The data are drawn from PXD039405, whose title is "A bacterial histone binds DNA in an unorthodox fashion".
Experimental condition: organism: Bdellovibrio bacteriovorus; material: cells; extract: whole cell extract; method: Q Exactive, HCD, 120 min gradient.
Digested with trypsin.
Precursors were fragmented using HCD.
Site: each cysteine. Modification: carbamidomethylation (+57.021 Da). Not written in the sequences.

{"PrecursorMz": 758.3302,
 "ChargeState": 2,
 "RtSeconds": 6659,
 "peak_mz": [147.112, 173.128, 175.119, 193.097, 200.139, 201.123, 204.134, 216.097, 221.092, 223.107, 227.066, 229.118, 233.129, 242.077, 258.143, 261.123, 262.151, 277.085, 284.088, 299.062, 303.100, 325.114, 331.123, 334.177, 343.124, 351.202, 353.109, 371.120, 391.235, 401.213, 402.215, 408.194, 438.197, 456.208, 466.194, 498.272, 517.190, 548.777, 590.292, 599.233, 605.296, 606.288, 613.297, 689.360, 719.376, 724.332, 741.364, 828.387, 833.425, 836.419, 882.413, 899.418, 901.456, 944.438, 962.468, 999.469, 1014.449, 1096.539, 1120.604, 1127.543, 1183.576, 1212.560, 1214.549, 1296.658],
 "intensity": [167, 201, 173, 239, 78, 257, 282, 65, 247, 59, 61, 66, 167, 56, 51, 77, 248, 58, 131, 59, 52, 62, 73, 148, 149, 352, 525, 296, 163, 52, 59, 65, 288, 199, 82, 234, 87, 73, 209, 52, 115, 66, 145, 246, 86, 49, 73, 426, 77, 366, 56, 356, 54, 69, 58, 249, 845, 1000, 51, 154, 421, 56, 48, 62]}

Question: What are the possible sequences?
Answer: EDGSIDASQDFFGK
Conf.: 0.99

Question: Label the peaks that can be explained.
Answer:
147.112 y1
204.134 y2
227.066 b2-H2O
258.143 internal GSI
284.088 b3-H2O
331.123 internal SQD
334.177 y3-NH3
351.202 y3
371.120 b4-H2O
498.272 y4
599.233 b6-H2O
613.297 y5
724.332 y6-NH3
828.387 y7
899.418 y8
1014.449 y9
1127.543 y10
Likely co-fragmented peptide: GYLSPYFVTNAER (2+), giving y1 175.119, b2 221.092, y6 689.360, y7 836.419, y9 1096.539, y10 1183.576, y11 1296.658